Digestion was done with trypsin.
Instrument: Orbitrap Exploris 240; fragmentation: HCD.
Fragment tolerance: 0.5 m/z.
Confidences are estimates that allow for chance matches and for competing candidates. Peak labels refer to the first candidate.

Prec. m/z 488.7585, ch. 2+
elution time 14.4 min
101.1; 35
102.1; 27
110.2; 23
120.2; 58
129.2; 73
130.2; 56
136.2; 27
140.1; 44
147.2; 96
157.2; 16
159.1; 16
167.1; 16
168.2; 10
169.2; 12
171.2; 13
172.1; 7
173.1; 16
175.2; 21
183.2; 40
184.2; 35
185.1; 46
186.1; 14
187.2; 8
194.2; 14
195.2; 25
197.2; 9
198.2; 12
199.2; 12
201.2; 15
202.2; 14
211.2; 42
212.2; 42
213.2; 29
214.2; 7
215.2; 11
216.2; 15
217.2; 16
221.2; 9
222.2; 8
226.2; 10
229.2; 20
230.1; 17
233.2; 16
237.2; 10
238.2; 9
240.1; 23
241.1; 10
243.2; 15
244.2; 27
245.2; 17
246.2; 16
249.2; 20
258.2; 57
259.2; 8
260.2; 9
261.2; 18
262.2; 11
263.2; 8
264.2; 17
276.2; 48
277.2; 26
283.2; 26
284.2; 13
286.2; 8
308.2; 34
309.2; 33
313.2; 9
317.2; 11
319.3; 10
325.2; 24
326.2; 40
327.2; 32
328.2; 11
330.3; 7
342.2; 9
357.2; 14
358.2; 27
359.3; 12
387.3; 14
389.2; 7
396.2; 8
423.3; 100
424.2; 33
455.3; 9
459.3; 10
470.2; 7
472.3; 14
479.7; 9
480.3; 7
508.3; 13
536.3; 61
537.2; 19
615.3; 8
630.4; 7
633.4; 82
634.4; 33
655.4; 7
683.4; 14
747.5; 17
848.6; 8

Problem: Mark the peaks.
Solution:
m/z 101.1: a1+
m/z 120.2: F immonium
m/z 129.2: y1-H2O+
m/z 147.2: y1+
m/z 276.2: y2+
m/z 317.2: y5++
m/z 326.2: b3-H2O+
m/z 423.3: y3+
m/z 424.2: y3+ M+1
m/z 479.7: prec-H2O++
m/z 536.3: y4+
m/z 537.2: y4+ M+1
m/z 615.3: y5-H2O+
m/z 633.4: y5+
m/z 634.4: y5+ M+1
m/z 683.4: b6-H2O+
m/z 747.5: y6+
m/z 848.6: y7+

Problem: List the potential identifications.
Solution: QTNPLFEK
Confidence in the match: very high, 99%

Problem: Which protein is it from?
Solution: 60S ribosomal protein L7a (409528, A0A7M7R3Q8), residues 29 to 36.

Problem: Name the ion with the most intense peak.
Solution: Assignment for m/z 423.3: y3+, i.e. the last 3 residues (FEK), charge 1+.

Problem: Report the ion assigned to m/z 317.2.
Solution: The peak at m/z 317.2 belongs to y5++, i.e. the last 5 residues (PLFEK), charge 2+.